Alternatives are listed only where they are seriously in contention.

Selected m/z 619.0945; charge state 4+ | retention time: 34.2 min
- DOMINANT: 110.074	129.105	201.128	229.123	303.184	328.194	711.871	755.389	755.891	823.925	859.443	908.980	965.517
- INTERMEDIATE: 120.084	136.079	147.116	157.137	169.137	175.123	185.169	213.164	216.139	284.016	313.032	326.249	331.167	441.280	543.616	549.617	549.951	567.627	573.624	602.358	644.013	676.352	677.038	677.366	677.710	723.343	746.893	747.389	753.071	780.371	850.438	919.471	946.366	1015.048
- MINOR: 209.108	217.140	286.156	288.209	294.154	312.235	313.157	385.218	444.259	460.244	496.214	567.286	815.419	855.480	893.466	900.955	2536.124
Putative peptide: SKDIVLVAHSALGTQRHKLWVD [60%]
Peak labels: 747.39: y13-NH3++, 331.17: b3, 746.89: y13-H2O++, 815.42: y14-H2O++, 313.16: b3-H2O

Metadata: The sample comes from Homo sapiens. The spectra were recorded with HCD fragmentation.